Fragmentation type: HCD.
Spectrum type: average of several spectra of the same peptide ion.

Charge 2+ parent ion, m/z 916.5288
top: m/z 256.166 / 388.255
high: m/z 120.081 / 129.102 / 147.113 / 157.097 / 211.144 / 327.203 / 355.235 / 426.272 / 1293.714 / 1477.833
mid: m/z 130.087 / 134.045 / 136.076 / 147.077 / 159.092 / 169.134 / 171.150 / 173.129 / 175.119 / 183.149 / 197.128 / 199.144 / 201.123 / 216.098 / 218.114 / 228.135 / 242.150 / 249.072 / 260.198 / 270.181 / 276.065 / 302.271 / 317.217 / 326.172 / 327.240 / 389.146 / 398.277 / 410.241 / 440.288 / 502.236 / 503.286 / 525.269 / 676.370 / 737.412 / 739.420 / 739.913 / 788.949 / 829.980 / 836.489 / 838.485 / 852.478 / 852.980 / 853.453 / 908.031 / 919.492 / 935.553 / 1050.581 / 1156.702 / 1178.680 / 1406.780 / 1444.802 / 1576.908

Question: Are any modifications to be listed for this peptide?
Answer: Yes, this peptide carries a sodium ion in place of a proton on D14.

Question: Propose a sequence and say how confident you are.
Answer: GVVVAIDKDVVLVDAGLK plus a sodium ion in place of a proton (+21.982 Da), site not determined, probability 99%

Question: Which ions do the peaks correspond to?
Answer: 147.113 [y1], 260.198 [y2], 317.217 [y3], 388.255 [y4], 525.269 [y5], 737.412 [y7], 836.489 [y8], 935.553 [y9], 1050.581 [y10], 1178.680 [y11], 1293.714 [y12], 1406.780 [y13], 1477.833 [y14], 739.420 [y14 2+], 1576.908 [y15], 788.949 [y15 2+], 838.485 [y16 2+], 157.097 [b2], 256.166 [b3], 355.235 [b4], 426.272 [b5], 1444.802 [b14], 130.087 [y1-NH3], 829.980 [y16-NH3 2+], 129.102 [a2], 327.240 [a4], 398.277 [a5], 171.150 [int(VV-CO)], 199.144 [int(VV)], 242.150 [int(AGL)], 270.181 [int(VVA)], 739.913 [y14 2+ isotope]

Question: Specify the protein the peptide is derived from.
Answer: Small ribosomal subunit protein bS1 (rpsA, P0AG67), residues 26 to 43.

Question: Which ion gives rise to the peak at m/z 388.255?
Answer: That peak, m/z 388.255, is y4: the last 4 residues (AGLK), charge 1+.

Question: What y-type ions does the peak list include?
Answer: y1, y2, y3, y4, y5, y7, y8, y9, y10, y11, y12, y13, y14, y15 and y16.

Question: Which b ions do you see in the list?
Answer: b2, b3, b4, b5 and b14.